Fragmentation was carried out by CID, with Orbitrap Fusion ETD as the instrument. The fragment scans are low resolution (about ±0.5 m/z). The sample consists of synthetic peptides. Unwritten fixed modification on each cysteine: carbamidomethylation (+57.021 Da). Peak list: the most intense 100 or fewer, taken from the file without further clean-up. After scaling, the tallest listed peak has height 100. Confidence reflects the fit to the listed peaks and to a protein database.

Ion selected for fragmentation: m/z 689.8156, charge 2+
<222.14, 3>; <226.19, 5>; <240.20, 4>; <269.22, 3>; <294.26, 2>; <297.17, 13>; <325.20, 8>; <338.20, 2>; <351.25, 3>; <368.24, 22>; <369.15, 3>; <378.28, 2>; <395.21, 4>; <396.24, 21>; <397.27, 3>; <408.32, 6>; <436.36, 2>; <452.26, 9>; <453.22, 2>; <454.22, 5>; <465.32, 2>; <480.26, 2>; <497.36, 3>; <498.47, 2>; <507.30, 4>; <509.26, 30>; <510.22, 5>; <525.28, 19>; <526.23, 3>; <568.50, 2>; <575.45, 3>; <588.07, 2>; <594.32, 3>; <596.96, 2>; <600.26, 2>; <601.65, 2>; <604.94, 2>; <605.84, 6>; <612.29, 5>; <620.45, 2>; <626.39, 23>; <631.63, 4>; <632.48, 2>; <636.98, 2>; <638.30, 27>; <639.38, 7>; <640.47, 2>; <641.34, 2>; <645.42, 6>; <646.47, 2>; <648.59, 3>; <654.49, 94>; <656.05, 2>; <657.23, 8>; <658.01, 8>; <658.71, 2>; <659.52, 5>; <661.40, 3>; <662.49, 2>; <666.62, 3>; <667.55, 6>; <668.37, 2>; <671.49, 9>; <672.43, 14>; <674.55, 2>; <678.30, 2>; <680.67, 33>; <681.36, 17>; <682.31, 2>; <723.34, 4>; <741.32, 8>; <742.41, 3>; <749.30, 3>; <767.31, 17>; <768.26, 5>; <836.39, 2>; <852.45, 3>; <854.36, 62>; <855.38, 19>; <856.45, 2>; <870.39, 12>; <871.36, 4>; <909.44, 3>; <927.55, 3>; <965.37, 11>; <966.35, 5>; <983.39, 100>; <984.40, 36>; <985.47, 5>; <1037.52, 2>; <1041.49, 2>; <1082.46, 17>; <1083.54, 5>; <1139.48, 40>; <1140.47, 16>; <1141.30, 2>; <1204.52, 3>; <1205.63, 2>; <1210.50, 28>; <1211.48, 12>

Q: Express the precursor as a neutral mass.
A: Multiplying (m/z − 1.00728) by 2 gives a neutral mass of 1377.617 Da.

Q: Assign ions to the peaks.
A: y2 +YR (338.20), y3 +G (395.21), y4 +G (452.26), y5 +G (509.26), y6 +E (638.30), y7 +E (767.31), y8 +S (854.36), y9 +E (983.39), y10 +V (1082.46), y11 +G (1139.48), y12 +A (1210.50), y12 2+ (605.84), y13 2+ +P (654.49), b3 +APA (240.20), b4 +G (297.17), b5 +V (396.24), b6 +E (525.28), b7 +S (612.29), b8 +E (741.32), b9 +E (870.39), b10 +G (927.55), b12 +GG (1041.49), b13 +Y (1204.52), y7-H2O (749.30), y8-H2O (836.39), y9-H2O (965.37), b3-H2O (222.14), b6-H2O (507.30), b7-H2O (594.32), b8-H2O (723.34), b9-H2O (852.45), b10-H2O (909.44), a4 (269.22), a5 (368.24), a6 (497.36), precursor-H2O 2+ (680.67), b5 13C (397.27), y4 13C (453.22), y5 13C (510.22), b6 13C (526.23), y6 13C (639.38), b8 13C (742.41), y7 13C (768.26), y8 13C (855.38), b9 13C (871.36), y10 13C (1083.54), y11 13C (1140.47), b13 13C (1205.63), y12 13C (1211.48)

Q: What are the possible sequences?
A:
- APAGVESEEGGGYR [confident]

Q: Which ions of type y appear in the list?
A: y2, y3, y4, y5, y6, y7, y8, y9, y10, y11, y12 and y13.

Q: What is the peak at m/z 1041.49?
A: Peak at m/z 1041.49, assigned b12: the first 12 residues (APAGVESEEGGG), charge 1+.

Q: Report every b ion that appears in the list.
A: b3, b4, b5, b6, b7, b8, b9, b10, b12 and b13.

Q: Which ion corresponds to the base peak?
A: The peak at m/z 983.39 belongs to y9, i.e. the last 9 residues (ESEEGGGYR), charge 1+.